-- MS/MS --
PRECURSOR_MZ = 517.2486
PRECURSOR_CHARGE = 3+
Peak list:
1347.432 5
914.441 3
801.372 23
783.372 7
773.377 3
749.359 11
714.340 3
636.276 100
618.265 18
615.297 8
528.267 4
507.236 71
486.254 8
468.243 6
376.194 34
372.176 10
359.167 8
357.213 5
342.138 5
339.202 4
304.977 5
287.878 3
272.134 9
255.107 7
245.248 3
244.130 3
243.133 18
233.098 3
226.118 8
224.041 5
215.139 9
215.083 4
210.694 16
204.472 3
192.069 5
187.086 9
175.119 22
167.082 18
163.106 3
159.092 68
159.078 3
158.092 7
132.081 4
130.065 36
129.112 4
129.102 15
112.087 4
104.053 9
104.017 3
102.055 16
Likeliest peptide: DKLEEWIEMSNR
Probability correct: 0.99
Theoretical neutral mass: 1548.7242 Da; Precursor mass error: -0.2 ppm; Share of listed intensity explained: 75%; Bonds covered: 9 of 11; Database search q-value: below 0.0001; Protein: General stress protein 13 (yugI, P80870); Location: 113-124; Species: Bacillus subtilis; Measured neutral mass: 1548.724 Da
What each peak is:
102.06  imm. E
104.05  imm. M
112.09  imm. R-NH3
129.11  imm. R
158.09  y1-NH3
159.09  imm. W
175.12  y1
215.14  int(LE-CO)
226.12  b2-H2O
243.13  int(LE)
244.13  b2
272.13  y2-NH3
339.20  b3-H2O
357.21  b3
359.17  y3-NH3
372.18  int(LEE)
376.19  y3
468.24  b4-H2O
486.25  b4
507.24  y4
615.30  b5
618.27  y5-H2O
636.28  y5
749.36  y6
773.38  a6
783.37  b6-H2O
801.37  b6

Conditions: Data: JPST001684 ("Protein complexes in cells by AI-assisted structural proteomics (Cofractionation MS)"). organism=Bacillus subtilis subsp. subtilis str. 168. Experimental condition: strain: 168. Cleavage enzyme: trypsin. Instrument | Q Exactive.